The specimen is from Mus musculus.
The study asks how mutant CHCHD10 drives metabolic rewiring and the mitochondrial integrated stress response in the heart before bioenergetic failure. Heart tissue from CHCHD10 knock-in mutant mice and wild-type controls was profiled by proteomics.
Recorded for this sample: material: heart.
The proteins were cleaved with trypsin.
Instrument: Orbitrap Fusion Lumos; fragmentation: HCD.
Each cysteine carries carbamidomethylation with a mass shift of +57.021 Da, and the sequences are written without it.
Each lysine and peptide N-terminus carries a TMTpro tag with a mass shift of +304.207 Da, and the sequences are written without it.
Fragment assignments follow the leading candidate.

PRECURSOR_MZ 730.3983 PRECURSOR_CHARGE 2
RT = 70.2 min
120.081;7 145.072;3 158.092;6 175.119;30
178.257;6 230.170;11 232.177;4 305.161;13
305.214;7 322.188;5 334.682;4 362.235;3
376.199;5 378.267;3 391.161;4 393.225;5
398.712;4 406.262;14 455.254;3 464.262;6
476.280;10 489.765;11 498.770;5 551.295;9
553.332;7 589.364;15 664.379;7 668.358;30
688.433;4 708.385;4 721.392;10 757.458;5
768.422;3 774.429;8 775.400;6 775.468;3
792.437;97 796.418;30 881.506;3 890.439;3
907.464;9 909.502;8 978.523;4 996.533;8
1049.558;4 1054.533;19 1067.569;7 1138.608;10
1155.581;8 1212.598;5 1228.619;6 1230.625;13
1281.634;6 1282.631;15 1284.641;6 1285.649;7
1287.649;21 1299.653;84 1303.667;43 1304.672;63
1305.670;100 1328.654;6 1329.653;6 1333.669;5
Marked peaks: 120.081 (imm(F)) | 158.092 (y1-17) | 175.119 (y1) | 305.161 (y2-17) | 305.214 (whole tag) | 322.188 (y2) | 376.199 (y3-17) | 378.267 (a1) | 391.161 (int FDQ) | 393.225 (y3) | 406.262 (b1) | 464.262 (y4) | 551.295 (y5) | 553.332 (b2) | 664.379 (y6) | 668.358 (b3) | 721.392 (p-18^2) | 768.422 (a4) | 774.429 (y7-18) | 792.437 (y7) | 796.418 (b4) | 881.506 (a5) | 890.439 (y8-17) | 907.464 (y8) | 909.502 (b5) | 978.523 (b6-18) | 996.533 (b6) | 1049.558 (b7-18) | 1054.533 (y9) | 1067.569 (b7) | 1138.608 (b8)
Proposed sequence: TFDQISAAFR (near certain, 99%)
Modifications: only the fixed ones; Explained intensity: 44%; Protein match: Solute carrier family 2, facilitated glucose transporter member 4 (Slc2a4, P14142); Measured neutral mass: 1458.782 Da; Stretches of unproven order: none